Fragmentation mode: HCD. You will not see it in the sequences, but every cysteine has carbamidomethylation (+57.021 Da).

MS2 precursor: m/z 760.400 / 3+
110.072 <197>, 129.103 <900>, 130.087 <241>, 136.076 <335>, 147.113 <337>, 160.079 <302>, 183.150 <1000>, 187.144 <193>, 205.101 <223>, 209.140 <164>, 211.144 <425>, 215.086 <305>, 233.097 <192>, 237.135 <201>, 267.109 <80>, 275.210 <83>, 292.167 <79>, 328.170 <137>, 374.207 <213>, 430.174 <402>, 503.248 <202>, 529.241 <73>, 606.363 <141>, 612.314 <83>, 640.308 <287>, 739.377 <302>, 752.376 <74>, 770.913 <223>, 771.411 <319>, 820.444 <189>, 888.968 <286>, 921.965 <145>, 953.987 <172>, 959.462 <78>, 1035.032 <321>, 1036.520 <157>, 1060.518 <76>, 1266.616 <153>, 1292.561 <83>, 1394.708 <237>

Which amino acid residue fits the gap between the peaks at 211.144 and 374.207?
They sit 163.063 apart, and that matches tyrosine (Y) (residue mass 163.063).

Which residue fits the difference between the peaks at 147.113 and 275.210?
The gap is 128.097, which matches lysine (K), residue mass 128.095.

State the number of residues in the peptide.
Number of residues: 19.

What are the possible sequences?
PIYEHVGYTTLNREPAYKK
Posterior probability: 99%
Other candidates: none

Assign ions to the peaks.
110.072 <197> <H immonium>, 129.103 <900> <y1-18>, 130.087 <241> <y1-17>, 136.076 <335> <Y immonium>, 147.113 <337> <y1>, 160.079 <302> <unknown>, 183.150 <1000> <a2>, 187.144 <193> <unknown>, 205.101 <223> <unknown>, 209.140 <164> <int(HV-28)>, 211.144 <425> <b2>, 215.086 <305> <unknown>, 233.097 <192> <unknown>, 237.135 <201> <int(HV)>, 267.109 <80> <int(EH)>, 275.210 <83> <y2>, 292.167 <79> <int(YK)>, 328.170 <137> <unknown>, 374.207 <213> <b3>, 430.174 <402> <int(YEH)>, 503.248 <202> <b4>, 529.241 <73> <int(YEHV)>, 606.363 <141> <y5>, 612.314 <83> <a5>, 640.308 <287> <b5>, 739.377 <302> <b6>, 752.376 <74> <unknown>, 770.913 <223> <y13^2>, 771.411 <319> <y13^2+i>, 820.444 <189> <y14^2>, 888.968 <286> <y15^2>, 921.965 <145> <unknown>, 953.987 <172> <unknown>, 959.462 <78> <b8>, 1035.032 <321> <y17^2>, 1036.520 <157> <unknown>, 1060.518 <76> <b9>, 1266.616 <153> <unknown>, 1292.561 <83> <unknown>, 1394.708 <237> <unknown>

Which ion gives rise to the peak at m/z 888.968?
Peak m/z 888.968 -> y15^2: the last 15 residues (HVGYTTLNREPAYKK), charge 2+.

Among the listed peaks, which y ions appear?
y1, y2, y5, y13, y14, y15 and y17.

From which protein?
N-chimaerin (CHN1, P15882), residues 141 to 159.